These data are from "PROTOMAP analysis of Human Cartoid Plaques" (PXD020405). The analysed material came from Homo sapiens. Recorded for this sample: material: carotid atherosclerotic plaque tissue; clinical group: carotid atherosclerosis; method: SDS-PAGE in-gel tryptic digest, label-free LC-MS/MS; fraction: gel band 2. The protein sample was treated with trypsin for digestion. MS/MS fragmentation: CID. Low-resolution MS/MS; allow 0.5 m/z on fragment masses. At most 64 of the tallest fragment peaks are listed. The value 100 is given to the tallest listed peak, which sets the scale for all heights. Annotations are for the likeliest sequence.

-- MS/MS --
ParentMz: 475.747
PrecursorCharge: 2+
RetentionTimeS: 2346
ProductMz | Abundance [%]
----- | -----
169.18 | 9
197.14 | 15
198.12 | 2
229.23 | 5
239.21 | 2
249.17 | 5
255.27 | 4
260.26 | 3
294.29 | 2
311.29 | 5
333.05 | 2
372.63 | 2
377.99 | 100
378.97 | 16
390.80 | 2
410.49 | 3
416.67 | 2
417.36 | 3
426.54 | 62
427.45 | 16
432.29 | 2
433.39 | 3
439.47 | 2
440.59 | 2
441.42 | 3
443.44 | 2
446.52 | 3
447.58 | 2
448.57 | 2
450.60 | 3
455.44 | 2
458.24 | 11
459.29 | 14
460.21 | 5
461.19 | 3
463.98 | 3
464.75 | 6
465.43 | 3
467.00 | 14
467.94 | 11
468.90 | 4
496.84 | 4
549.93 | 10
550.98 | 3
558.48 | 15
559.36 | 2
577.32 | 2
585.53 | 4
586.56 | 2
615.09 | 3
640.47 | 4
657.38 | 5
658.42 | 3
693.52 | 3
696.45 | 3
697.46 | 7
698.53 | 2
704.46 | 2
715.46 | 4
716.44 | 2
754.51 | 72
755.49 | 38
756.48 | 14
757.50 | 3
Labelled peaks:
- 657.38: y6
- 754.51: y7 +P
- 377.99: y7 2+
- 426.54: y8 2+ +P
- 197.14: b2 +VP
- 294.29: b3 +P
- 311.29: y3-H2O
- 169.18: a2
- 467.00: precursor-H2O 2+
- 658.42: y6 13C
- 755.49: y7 13C
Rank 1: VPPPC[+57.0215]APGR [85%]
Mods: carbamidomethylation on C5 | Chemical formula: C41H67N13O11S | Monoisotopic mass: 949.4804 Da | Bond coverage: 3 of 8 | Protein match: Latent-transforming growth factor beta-binding protein 4 (LTBP4, Q8N2S1)